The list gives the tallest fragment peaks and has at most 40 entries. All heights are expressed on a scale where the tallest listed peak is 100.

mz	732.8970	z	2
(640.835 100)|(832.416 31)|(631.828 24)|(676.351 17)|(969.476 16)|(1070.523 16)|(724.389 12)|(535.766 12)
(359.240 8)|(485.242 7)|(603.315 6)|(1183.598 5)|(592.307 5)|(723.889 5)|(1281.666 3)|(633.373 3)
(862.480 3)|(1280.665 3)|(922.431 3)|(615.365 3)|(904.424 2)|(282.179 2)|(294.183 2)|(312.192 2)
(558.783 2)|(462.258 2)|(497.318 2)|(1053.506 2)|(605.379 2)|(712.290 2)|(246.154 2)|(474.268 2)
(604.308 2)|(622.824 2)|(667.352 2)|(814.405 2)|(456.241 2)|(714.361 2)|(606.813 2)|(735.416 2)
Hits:
- LAPLTHTQEDLAR 0.99
Calculated monoisotopic mass: 1463.7732 Da
Matched intensity: 93%
Cleavages seen: 10 of 12
Measured neutral mass: 1463.779 Da
Order not fixed by the main ion series: T7-Q8, A12-R13
Fragment ions: y_2 = 246.154 | b_3 = 282.179 | int. PLT-H2O = 294.183 | int. PLT = 312.192 | y_3 = 359.240 | y_4 = 474.268 | y_8 2+ = 485.242 | y_9 2+ = 535.766 | y_10 2+ = 592.307 | y_5 = 603.315 | a_6 = 605.379 | b_6-H2O = 615.365 | y_11-H2O 2+ = 631.828 | b_6 = 633.373 | y_11 2+ = 640.835 | y_12-H2O 2+ = 667.352 | y_12 2+ = 676.351 | precursor-H2O 2+ = 723.889 | precursor-NH3 2+ = 724.389 | y_7-H2O = 814.405 | y_7 = 832.416 | b_8 = 862.480 | y_8 = 969.476 | y_9-NH3 = 1053.506 | y_9 = 1070.523 | y_10 = 1183.598 | y_11 = 1280.665 | y_11 13C = 1281.666

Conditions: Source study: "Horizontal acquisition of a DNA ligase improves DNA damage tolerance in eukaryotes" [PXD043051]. The specimen is from Adineta vaga. Recorded for this sample: material: whole animal soluble protein extract. Digest: trypsin. Measured on timsTOF Pro.